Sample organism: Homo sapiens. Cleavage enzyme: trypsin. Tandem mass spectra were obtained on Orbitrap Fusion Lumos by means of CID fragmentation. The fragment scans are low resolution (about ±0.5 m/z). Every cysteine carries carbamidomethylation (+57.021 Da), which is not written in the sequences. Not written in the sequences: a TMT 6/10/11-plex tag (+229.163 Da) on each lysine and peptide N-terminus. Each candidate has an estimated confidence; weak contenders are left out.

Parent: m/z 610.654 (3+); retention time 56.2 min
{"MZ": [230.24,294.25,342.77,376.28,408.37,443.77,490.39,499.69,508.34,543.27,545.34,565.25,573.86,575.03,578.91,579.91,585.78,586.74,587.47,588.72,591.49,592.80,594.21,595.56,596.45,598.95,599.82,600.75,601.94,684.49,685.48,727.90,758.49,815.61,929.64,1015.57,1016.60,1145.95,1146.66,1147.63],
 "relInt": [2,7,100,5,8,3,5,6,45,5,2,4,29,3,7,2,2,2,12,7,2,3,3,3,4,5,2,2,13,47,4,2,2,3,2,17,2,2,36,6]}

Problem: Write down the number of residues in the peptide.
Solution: A total of 12 residues.

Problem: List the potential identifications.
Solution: AIDDNQEMPPNK - near certain, 99%

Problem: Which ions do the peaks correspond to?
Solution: 342.77: y4^2, 684.49: y4, 508.34: b7^2, 1146.66: b8, 573.86: b8^2, 1015.57: b7, 587.47: y3, 408.37: y5^2, 294.25: y3^2, 1147.63: b8 M+1, 490.39: y2, 376.28: y1, 685.48: y4 M+1, 815.61: y5, 443.77: b6^2, 727.90: b11^2, 1016.60: b7 M+1, 758.49: b5

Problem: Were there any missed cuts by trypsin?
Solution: Missed cleavages: none.

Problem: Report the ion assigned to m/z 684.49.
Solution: The signal at m/z 684.49 is annotated y4: the last 4 residues (PPNK), charge 1+.

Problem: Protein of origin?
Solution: THO complex subunit 2 (THOC2, Q8NI27), residues 912 to 923.